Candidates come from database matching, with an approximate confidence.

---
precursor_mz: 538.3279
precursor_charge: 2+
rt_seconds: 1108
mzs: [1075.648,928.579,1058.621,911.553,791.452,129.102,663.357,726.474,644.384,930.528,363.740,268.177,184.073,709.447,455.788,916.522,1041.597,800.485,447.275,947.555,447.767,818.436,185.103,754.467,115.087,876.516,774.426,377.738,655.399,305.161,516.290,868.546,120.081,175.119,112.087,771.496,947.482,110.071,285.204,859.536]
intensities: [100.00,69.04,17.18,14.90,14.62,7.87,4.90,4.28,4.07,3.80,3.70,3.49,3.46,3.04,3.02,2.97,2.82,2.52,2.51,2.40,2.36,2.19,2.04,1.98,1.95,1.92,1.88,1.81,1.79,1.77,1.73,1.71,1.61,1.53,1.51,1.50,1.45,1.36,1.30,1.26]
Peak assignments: 663.357 = y(6)+, 791.452 = y(7)+, 947.555 = y(8)+, 285.204 = b(2)+, 655.399 = b(6)+, 754.467 = b(7)+, 377.738 = b(7)++, 455.788 = b(8)++, 305.161 = y(2)-NH3+, 774.426 = y(7)-NH3+, 930.528 = y(8)-NH3+, 268.177 = b(2)-NH3+, 447.275 = b(8)-NH3++, 726.474 = a(7)+, 1075.648 = parent+, 112.087 = imm. R-NH3, 120.081 = imm. F
Peptide matches:
* KRKGGQVRF - near certain
Mods: none
Calculated monoisotopic mass: 1074.6410 Da
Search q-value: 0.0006
Protein match: Hematopoietically-expressed homeobox protein HHEX (HHEX, Q03014)

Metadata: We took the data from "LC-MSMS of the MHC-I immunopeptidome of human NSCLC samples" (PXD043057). Sample: Homo sapiens. Experimental condition: material: lung tumor tissue; clinical group: non-small cell lung carcinoma; extract: MHC class I immunoprecipitation (W6/32), eluted peptides. Proteolytic digestion was not part of the sample preparation. For these measurements the instrument was orbitrap.